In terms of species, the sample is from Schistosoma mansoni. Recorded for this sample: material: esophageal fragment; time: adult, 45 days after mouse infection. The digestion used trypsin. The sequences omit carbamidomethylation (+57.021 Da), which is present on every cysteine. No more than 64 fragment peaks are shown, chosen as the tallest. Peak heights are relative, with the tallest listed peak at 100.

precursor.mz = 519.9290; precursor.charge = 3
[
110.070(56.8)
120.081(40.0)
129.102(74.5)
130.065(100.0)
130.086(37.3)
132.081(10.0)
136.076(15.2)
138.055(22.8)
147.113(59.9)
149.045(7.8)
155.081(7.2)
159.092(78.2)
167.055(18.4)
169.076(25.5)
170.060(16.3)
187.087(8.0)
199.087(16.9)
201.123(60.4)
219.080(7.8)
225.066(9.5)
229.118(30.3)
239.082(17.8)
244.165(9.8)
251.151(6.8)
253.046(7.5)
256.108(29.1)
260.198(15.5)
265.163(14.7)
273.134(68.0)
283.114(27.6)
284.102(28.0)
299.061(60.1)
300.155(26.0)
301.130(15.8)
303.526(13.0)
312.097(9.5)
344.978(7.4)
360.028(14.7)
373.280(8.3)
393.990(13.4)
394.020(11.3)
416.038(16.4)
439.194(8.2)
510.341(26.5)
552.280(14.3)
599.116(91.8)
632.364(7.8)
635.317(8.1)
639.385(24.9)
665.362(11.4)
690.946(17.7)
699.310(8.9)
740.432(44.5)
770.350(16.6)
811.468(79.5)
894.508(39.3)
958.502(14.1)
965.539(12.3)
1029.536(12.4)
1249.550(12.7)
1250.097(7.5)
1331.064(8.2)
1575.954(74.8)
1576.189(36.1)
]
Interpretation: NWDLAM[Oxidation]ATEHLIK - firm
Modifications: oxidation on M6
Chemical formula: C69H108N18O21S
Theoretical neutral mass: 1556.7657 Da
Bond coverage: 10 of 12
Protein: E2 ubiquitin-conjugating enzyme (A0A3Q0KIF4)
Position in protein: 219-231
Species: Schistosoma mansoni
Assigned peaks: y7 = 811.468, Imm-W = 159.092, y1-H2O = 129.102, a2 = 273.134, y1 = 147.113, Imm-H = 110.070, y6 = 740.432, y8-CH4SO = 894.508, y1-NH3 = 130.086, b2-NH3 = 284.102, y4 = 510.341, internal DLA = 300.155, y5 = 639.385, b2 = 301.130, y2 = 260.198, y8 = 958.502, y9 = 1029.536, y9-CH4SO = 965.539, y3 = 373.280, internal ATEH = 439.194